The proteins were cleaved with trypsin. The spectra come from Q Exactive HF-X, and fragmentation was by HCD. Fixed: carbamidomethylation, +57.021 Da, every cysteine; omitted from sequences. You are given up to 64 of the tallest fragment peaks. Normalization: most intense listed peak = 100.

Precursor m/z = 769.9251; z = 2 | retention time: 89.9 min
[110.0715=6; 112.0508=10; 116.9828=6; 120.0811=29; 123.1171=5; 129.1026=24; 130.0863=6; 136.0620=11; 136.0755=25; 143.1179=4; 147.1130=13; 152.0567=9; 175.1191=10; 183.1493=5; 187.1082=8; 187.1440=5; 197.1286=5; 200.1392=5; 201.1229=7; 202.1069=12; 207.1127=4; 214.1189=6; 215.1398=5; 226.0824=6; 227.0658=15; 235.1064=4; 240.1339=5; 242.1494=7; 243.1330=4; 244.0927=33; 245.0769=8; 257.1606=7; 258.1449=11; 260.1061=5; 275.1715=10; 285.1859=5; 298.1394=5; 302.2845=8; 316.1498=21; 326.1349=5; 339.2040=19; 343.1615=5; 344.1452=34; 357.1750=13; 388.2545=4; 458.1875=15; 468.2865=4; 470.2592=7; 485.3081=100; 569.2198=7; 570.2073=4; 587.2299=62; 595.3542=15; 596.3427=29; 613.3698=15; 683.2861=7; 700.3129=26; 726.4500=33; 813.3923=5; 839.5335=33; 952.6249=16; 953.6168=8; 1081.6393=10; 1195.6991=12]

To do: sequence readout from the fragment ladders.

The precursor ion (m/z 769.9251, charge 2+) has a neutral mass of 1537.836 Da.

The y ladder begins at 19.018 (water plus a proton) and is read from the C-terminus:
y1 147.1130: +128.0952 = K
y2 275.1715: +128.0585 = Q
y3 388.2545: +113.0830 = L/I
y4 485.3081: +97.0536 = P
y5 613.3698: +128.0617 = Q
y6 726.4500: +113.0802 = L/I
y7 839.5335: +113.0835 = L/I
y8 952.6249: +113.0914 = L/I
y10 1195.6991: +243.0742 = possibly D + Q, or E + N (order not shown)
Delta (MH+ - last y): 343.14 = a stretch of undetermined residues

For the b series, read from the N-terminus and start from a proton (1.007):
b2 245.0769: +244.0696 = possibly D + E, or M(+15.99) + P (order not shown)
b3 344.1452: +99.0683 = V
b4 458.1875: +114.0423 = N
b5 587.2299: +129.0424 = E
b6 700.3129: +113.0830 = L/I
b7 813.3923: +113.0794 = L/I

Reading, N- to C-terminus: [gap 244.0696]VNELLLQPLQK (unresolved stretches are given as masses). Read L as L or I.

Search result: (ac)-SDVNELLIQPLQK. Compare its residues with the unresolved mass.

Gap 244.0696 -> (ac)-SD (244.070)
Peptide mass: 1537.835 Da (calculated).

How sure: 99%
Peak annotations: y4 485.3081, b5 587.2299, b3 344.1452, y6 726.4500, int(NE) 244.0927, y7 839.5335, y5-NH3 596.3427, b6 700.3129, y1-H2O 129.1026, a3 316.1498, int(IQP) 339.2040, y8 952.6249, y5 613.3698, b4 458.1875, b2-H2O 227.0658, y1 147.1130, int(NEL) 357.1750, y10 1195.6991, y2-NH3 258.1449, y2 275.1715, b2 245.0769, int(IQ) 242.1494, y2-H2O 257.1606, int(NELL) 470.2592, b6-NH3 683.2861, b5-H2O 569.2198, int(NE-H2O) 226.0824, int(VN) 214.1189, y1-NH3 130.0863, int(EL-CO) 215.1398, b7 813.3923, int(VNE) 343.1615, b3-H2O 326.1349, y3 388.2545, int(EL) 243.1330, y4-NH3 468.2865, b5-NH3 570.2073